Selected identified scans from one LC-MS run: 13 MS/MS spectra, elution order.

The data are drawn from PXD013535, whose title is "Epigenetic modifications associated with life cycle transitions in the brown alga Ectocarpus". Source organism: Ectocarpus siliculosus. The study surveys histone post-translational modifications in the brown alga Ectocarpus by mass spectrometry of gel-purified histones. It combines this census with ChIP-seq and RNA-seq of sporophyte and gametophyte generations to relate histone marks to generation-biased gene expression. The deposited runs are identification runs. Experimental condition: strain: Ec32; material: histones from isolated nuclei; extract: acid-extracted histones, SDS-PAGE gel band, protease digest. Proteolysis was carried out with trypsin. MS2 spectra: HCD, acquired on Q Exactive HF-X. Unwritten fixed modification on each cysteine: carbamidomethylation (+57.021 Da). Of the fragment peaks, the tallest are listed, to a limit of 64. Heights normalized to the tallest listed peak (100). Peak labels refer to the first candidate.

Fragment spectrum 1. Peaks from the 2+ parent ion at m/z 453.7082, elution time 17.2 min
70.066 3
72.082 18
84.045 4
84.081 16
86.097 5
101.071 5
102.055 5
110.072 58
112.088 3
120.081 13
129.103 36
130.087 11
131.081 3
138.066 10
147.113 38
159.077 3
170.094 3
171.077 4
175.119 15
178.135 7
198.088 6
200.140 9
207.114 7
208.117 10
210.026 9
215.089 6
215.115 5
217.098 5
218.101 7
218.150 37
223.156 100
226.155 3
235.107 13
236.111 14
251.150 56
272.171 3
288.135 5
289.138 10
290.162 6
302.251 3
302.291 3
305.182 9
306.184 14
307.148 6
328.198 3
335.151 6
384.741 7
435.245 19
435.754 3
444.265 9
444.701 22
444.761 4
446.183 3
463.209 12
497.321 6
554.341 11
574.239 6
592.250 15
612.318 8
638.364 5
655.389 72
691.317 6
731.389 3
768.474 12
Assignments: y1 +R 175.119, y2 +C 335.151, y3 +Q 463.209, y4 +E 592.250, y5 +V 691.317, y3-NH3 446.183, y4-H2O 574.239, b2-H2O 198.088, a1 101.071, precursor-H2O++ 444.701, V immonium 72.082, E-H2O immonium 84.045, E immonium 102.055, R-NH3 immonium 112.088
First choice: QSVEQCR
Estimated confidence: very likely
Molecular formula: C34H59N13O14S
Calculated mass: 905.4025 Da
Precursor mass error: -0.7 ppm
From protein: K Homology domain-containing protein (Esi_0159_0027, D7FLD4)
Observed mass: 905.402 Da
Likely interfering peptide: HITGPKPR, 2+, precursor 453.27. Ions: b2 251.150, y2 272.171, y4 497.321, y5 554.341, y6 655.389, y7 768.474

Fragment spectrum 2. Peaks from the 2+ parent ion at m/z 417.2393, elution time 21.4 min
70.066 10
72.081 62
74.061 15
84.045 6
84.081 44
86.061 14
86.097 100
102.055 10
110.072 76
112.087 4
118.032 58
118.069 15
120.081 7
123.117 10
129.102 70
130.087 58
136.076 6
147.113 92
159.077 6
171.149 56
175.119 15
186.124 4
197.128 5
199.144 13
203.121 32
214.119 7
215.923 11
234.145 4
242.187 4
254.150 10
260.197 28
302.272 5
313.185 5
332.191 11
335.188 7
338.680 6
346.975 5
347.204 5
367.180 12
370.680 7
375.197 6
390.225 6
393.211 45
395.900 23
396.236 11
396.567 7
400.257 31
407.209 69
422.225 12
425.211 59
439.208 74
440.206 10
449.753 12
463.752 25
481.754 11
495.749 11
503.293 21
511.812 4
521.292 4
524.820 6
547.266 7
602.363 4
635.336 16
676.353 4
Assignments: y1 +K 147.113, y2 +S 234.145, y4 +ST 422.225, y5 +V 521.292, y6 +N 635.336, b2 +VV 199.144, b3 +N 313.185, y1-H2O 129.102, y1-NH3 130.087, a2 171.149, V immonium 72.081, T immonium 74.061, K-NH3 immonium 84.081
First choice: VVNVSTSK
Estimated confidence: near certain
Molecular formula: C35H64N10O13
Calculated mass: 832.4654 Da
Precursor mass error: -1.7 ppm
From protein: Translation initiation factor 5A C-terminal domain-containing protein (Esi_0000_0612, D8LBS0)
Observed mass: 832.464 Da

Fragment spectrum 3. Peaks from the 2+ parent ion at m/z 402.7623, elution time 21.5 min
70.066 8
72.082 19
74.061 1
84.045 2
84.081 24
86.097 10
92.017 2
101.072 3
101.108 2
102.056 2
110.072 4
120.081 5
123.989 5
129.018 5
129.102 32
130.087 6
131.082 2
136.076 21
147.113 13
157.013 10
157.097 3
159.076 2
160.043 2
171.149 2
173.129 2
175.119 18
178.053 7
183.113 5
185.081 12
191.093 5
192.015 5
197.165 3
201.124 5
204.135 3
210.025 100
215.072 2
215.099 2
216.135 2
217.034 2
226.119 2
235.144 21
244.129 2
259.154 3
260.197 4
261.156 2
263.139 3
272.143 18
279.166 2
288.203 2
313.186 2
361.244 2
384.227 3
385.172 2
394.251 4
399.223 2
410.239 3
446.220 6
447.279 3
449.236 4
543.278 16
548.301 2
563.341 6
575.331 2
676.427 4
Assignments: y1 +K 147.113, y2 +L 260.197, y3 +T 361.244, y5 +TT 563.341, y6 +L 676.427, y1-H2O 129.102, y1-NH3 130.087, a1 101.108, precursor-NH3++ 394.251, T immonium 74.061, K-NH3 immonium 84.081, L/I immonium 86.097
First choice: KLTTTLK
Estimated confidence: very likely
Molecular formula: C36H69N9O11
Calculated mass: 803.5117 Da
Precursor mass error: -2.0 ppm
From protein: Nascent polypeptide-associated complex subunit beta (Esi_0063_0123, D7G5C4)
Observed mass: 803.510 Da

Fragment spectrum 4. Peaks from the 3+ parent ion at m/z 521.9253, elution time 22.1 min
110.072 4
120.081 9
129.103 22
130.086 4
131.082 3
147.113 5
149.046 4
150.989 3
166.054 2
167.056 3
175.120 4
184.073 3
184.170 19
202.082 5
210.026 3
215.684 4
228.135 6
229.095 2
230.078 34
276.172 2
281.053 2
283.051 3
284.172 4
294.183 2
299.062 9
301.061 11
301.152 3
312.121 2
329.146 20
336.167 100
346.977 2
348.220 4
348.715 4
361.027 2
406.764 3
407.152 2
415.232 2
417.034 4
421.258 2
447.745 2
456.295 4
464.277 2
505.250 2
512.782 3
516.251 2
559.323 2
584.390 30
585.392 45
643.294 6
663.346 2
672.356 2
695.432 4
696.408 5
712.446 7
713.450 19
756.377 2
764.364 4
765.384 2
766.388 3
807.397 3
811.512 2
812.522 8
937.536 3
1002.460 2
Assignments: y1 +K 147.113, y2 +H 284.172, y5 +M[Oxidation]QL 672.356, y8 +SDQ 1002.460, b4 415.232, b7 +FSD 764.364, y1-H2O 129.103, y1-NH3 130.086, precursor-NH3+++ 516.251, H immonium 110.072, F immonium 120.081
First choice: KANTFSDQM[Oxidation]QLHK
Estimated confidence: very likely
Molecular formula: C66H106N20O22S
Calculated mass: 1562.7511 Da
Precursor mass error: +1.9 ppm
From protein: Small ribosomal subunit protein uS14c (rps14, D1J7A5)
Observed mass: 1562.754 Da

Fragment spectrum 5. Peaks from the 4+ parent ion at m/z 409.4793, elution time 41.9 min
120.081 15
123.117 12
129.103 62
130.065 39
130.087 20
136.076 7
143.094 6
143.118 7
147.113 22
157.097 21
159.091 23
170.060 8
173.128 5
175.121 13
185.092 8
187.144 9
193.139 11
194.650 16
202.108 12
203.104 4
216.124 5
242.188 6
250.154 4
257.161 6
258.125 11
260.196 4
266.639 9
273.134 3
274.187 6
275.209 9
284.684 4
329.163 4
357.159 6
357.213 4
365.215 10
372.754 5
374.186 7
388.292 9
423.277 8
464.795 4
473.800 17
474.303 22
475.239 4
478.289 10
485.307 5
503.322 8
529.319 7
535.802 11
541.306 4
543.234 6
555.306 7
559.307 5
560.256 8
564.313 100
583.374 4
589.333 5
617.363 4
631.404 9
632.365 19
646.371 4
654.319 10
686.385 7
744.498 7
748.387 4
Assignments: y1 +K 147.113, y2 +K 275.209, y3 +L 388.292, y3++ 194.650, y4 +D 503.322, y6 +LK 744.498, y6++ 372.754, y7++ +T 423.277, y8++ +T 473.800, b3 +KMN 374.186, y1-H2O 129.103, y1-NH3 130.087, y4-H2O 485.307, y8-H2O++ 464.795, y9-H2O++ 529.319, b3-NH3 357.159, b4-NH3 543.234, int. LKD 357.213, W immonium 159.091
First choice: KMNWETTLKDLKK
Estimated confidence: near certain
Molecular formula: C73H123N19O21S
Calculated mass: 1633.8862 Da
Precursor mass error: +1.2 ppm
From protein: ferredoxin--NADP(+) reductase (Esi_0112_0005, D8LCX8)
Observed mass: 1633.888 Da
Likely interfering peptide: VGDRLPDSIVR, 3+, precursor 409.57. Ions: b2 157.097, y1 175.121, y2 274.187, y4 474.303, b5 541.306, y5 589.333, y6 686.385

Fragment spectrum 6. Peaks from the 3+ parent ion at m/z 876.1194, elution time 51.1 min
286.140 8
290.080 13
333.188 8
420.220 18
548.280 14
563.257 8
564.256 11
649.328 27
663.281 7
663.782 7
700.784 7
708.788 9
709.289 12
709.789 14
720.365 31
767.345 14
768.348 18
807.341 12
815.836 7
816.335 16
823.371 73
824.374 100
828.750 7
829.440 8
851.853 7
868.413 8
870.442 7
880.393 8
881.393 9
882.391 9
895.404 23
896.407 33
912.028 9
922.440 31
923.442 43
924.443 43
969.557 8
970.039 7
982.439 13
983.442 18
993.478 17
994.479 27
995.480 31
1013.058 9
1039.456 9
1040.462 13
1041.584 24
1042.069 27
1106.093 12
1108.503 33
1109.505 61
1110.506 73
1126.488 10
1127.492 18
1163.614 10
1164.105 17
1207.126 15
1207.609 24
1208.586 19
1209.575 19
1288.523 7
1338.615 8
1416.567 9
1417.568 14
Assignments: y17++ 912.028, y18++ +D 969.557, y19++ +S 1013.058, y20++ +G 1041.584, y21++ +E 1106.093, y22++ +D 1163.614, y23++ +S 1207.126, precursor-NH3+++ 870.442
First choice: AAASDEGSDASVNLRKPAVVEAIAER
Estimated confidence: very likely
Molecular formula: C109H184N34O41
Calculated mass: 2625.3358 Da
Precursor mass error: +0.2 ppm
From protein: DNA-binding protein HU (Esi_0076_0101, D8LST5)
Observed mass: 2625.336 Da

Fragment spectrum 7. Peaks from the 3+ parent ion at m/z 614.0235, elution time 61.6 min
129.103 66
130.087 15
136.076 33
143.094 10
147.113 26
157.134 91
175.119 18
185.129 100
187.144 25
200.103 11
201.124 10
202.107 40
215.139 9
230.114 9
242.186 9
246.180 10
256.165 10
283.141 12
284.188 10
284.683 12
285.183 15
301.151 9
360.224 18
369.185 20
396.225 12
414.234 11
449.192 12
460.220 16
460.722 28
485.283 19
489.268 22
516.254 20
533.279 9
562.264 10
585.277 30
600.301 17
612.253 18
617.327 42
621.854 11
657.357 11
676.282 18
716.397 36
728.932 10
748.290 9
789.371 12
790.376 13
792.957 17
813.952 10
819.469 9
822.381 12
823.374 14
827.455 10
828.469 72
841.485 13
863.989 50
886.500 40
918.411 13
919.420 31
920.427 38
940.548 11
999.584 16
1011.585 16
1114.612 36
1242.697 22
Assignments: y1 +K 147.113, y2 +V 246.180, y3 +N 360.224, y4 +E 489.268, y5 +Q 617.327, y6 +V 716.397, y8 +GL 886.500, y9 +L 999.584, y10 +D 1114.612, y11 +K 1242.697, y11++ 621.854, y15++ 792.957, y16++ +A 828.469, y17++ +A 863.989, b2 +IA 185.129, b3 +A 256.165, b9 841.485, b11 +LG 1011.585, y1-H2O 129.103, y1-NH3 130.087, y5-NH3 600.301, y16-H2O++ 819.469, a2 157.134, int. TL-CO 187.144, int. AAG 200.103, int. TL 215.139, int. GAT 230.114, int. LK 242.186, int. AGAT 301.151, int. KDLG 414.234
First choice: IAAGATLKDLGLVQENVK
Estimated confidence: near certain
Molecular formula: C81H142N22O26
Calculated mass: 1839.0466 Da
Precursor mass error: +1.1 ppm
From protein: Pyruvate carboxylase (PYC, D8LCR8)
Observed mass: 1839.049 Da

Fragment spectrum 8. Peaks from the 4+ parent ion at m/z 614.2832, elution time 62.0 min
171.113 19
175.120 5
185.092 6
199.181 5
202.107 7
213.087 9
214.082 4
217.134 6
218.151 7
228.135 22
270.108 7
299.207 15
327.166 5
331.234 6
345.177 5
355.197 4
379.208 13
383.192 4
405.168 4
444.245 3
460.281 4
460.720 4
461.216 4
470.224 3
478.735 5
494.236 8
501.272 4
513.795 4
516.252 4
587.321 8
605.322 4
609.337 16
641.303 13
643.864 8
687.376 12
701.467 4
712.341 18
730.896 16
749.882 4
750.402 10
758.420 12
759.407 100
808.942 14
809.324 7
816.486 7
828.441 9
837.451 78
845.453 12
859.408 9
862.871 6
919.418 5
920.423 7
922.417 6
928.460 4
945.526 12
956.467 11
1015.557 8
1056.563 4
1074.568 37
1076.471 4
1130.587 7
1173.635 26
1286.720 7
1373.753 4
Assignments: y1 +R 175.120, y3 +GF 379.208, y4 +D 494.236, y5 +F 641.303, y6 +A 712.341, y7 +F 859.408, y8 +P 956.467, y8++ 478.735, b7 809.324, b7++ 405.168, b8 +I 922.417, y8-NH3++ 470.224
First choice: GHHEYGQITTETGSPFAFDGFR
Estimated confidence: very likely
Molecular formula: C110H152N30O35
Calculated mass: 2453.1036 Da
Precursor mass error: +0.0 ppm
From protein: Uncharacterized protein (Esi_0176_0024, D8LGR0)
Observed mass: 2453.104 Da

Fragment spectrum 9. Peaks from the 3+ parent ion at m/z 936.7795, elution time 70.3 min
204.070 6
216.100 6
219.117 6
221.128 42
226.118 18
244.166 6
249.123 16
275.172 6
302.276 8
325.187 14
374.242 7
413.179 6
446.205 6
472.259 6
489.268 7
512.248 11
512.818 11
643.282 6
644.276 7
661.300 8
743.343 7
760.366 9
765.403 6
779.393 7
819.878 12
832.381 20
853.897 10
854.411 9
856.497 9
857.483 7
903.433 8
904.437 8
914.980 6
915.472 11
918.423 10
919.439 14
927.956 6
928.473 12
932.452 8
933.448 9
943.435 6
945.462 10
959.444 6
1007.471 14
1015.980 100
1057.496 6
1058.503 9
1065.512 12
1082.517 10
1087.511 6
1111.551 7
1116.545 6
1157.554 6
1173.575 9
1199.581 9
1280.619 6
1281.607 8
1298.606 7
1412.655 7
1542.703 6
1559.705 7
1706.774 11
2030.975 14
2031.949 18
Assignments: y2 +QK 275.172, y3 +V 374.242, y4 +D 489.268, y8 832.381, y9 +L 945.462, y10 +H 1082.517, y12 +SE 1298.606, y13 +N 1412.655, y14 +F 1559.705, y15 +F 1706.774, y15++ 853.897, y16++ +V 903.433, y18 +PQ 2030.975, y18++ 1015.980, y19++ +V 1065.512, y24++ 1280.619, b2 +TF 249.123, b17++ 932.452, y14-NH3 1542.703, y18-NH3++ 1007.471, y22-H2O++ 1199.581, b5-H2O 446.205, b7-H2O 661.300, b8-H2O 760.366, a2 221.128, int. NT 216.100, int. PQ 226.118, int. VPQ 325.187, int. PQVF 472.259
First choice: TFSGANTVPQVFFNSEHLGGNDDVQK
Estimated confidence: near certain
Molecular formula: C123H182N34O42
Calculated mass: 2807.3151 Da
Precursor mass error: +0.6 ppm
From protein: Glutaredoxin (GRX, D7G7I6)
Observed mass: 2807.317 Da

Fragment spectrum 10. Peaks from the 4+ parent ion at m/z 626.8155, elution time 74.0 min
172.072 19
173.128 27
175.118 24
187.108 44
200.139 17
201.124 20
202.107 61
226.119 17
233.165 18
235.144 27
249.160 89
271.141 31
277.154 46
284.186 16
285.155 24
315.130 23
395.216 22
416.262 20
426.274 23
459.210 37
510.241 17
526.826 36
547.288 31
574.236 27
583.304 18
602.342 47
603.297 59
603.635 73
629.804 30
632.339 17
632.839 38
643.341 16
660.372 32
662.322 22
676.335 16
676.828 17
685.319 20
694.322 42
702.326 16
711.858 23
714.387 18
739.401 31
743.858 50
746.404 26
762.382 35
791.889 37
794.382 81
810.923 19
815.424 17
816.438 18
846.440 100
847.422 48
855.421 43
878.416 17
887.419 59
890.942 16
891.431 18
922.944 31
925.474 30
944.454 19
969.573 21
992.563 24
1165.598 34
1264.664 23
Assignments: y1 +R 175.118, y3 +HM[Oxidation] 459.210, y4 +D 574.236, y5 +K 702.326, y6 +L 815.424, y7 +E 944.454, y9++ +WQ 629.804, y10++ +E 694.322, y11++ +V 743.858, y12++ +T 794.382, y13++ +W 887.419, y14++ +A 922.944, b2 +IY 277.154, b5 +VGN 547.288, b6 +L 660.372, y3-CH4SO 395.216, y4-CH4SO 510.241, y10-CH4SO++ 662.322, y11-CH4SO++ 711.858, y12-CH4SO++ 762.382, y13-CH4SO++ 855.421, y13-H2O++ 878.416, y14-CH4SO++ 890.942, b6-NH3 643.341, b7-NH3 714.387, a2 249.160, int. VGN 271.141, int. GNL 285.155
First choice: IYVGNLAWTVEWQELKDHM[Oxidation]R
Estimated confidence: near certain
Molecular formula: C114H170N30O32S
Calculated mass: 2503.2318 Da
Precursor mass error: +0.4 ppm
From protein: RRM domain-containing protein (Esi_0174_0047, D8LGN3)
Observed mass: 2503.233 Da

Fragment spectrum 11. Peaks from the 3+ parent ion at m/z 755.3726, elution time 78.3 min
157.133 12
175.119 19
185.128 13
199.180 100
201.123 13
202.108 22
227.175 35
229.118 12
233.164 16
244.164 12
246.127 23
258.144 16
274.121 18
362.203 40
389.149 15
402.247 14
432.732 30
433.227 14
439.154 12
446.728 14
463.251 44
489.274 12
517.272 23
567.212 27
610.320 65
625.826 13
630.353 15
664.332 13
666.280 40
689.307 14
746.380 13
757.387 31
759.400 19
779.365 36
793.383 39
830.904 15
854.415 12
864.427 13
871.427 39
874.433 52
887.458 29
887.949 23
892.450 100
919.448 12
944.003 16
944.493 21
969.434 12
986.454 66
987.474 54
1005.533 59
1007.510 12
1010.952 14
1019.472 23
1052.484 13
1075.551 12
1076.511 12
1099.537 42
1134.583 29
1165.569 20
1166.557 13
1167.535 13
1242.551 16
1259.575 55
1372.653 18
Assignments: y3 +SQK 362.203, y4 +T 463.251, y5 +F 610.320, y6 +F 757.387, y7 +N 871.427, y8 +D 986.454, y9 +L 1099.537, y10 +C 1259.575, y11 +I 1372.653, y17++ 1019.472, b2 +LL 227.175, b7 793.383, b8 +V 892.450, b8++ 446.728, b9 +I 1005.533, b10 +C 1165.569, y2-NH3 258.144, y8-NH3 969.434, y10-NH3 1242.551, y17-NH3++ 1010.952, b8-H2O 874.433, a2 199.180, int. LD-CO 201.123, int. LD 229.118, int. IC-CO 246.127, int. IC 274.121, int. CLD 389.149, int. DEGH 439.154
First choice: LLDEGHQVICLDNFFTSQK
Estimated confidence: near certain
Molecular formula: C100H154N26O32S
Calculated mass: 2263.0943 Da
Precursor mass error: +0.7 ppm
From protein: UDP-glucuronate decarboxylase (Esi_0946_0002, D7G944)
Observed mass: 2263.096 Da
Likely interfering peptide: VRDLFDKAKENSPCIIFIDEIDAVGR, 4+, precursor 755.89. Ions: y1 175.119, y4 402.247, y5 517.272, y6 630.353, b6 746.380, y7 759.400, y10 1134.583

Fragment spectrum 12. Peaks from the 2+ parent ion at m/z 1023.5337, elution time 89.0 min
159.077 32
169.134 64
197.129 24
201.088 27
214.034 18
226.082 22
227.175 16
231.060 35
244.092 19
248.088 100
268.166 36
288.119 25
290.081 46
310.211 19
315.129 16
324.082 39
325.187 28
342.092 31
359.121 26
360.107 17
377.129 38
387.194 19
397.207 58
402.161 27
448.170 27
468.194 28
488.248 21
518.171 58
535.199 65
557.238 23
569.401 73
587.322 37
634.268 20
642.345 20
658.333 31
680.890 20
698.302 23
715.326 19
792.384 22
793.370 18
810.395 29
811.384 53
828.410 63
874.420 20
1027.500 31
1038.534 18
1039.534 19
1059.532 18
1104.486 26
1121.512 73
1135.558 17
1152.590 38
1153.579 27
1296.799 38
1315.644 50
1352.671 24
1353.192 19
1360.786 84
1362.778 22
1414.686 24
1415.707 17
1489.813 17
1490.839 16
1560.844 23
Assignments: y5 569.401, y12 1360.786, y12++ 680.890, y13 +E 1489.813, y14 +A 1560.844, b2 +EC 290.081, b5 +PVA 557.238, b4-H2O 468.194
First choice: ECPVAEPYM[Oxidation]ASLLPIVLK
Estimated confidence: very likely
Molecular formula: C93H152N20O27S2
Calculated mass: 2045.0577 Da
Precursor mass error: -2.4 ppm
From protein: Elongation factor 3 (Esi_0003_0273, D7FW62)
Observed mass: 2045.053 Da

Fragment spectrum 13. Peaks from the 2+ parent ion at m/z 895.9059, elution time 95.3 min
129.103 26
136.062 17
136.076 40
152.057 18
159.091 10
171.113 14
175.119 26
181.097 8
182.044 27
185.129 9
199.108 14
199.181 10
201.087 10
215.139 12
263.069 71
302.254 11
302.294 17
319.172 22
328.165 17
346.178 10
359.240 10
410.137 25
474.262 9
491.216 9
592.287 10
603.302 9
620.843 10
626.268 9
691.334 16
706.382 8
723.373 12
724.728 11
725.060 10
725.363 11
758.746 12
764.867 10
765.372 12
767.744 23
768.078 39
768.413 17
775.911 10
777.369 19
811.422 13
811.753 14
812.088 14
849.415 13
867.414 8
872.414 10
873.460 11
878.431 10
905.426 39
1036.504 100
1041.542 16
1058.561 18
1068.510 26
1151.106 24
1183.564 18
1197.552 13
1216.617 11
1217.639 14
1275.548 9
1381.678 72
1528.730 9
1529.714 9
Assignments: y1 +R 175.119, y3 +GS 319.172, y5 +GD 491.216, y10 1036.504, y11 +F 1183.564, y11++ 592.287, y13 +PT 1381.678, y13++ 691.334, y14 +F 1528.730, y14++ 764.867, b2 +DM[Oxidation] 263.069, b3 +F 410.137, y14++ iso1 765.372
First choice: DM[Oxidation]FPTFPTSLFGDGSR
Estimated confidence: very likely
Molecular formula: C80H115N19O26S
Calculated mass: 1789.7981 Da
Precursor mass error: -0.5 ppm
From protein: Small heat shock protein heat shock protein 20 (HSP20, D7FUU6)
Observed mass: 1789.797 Da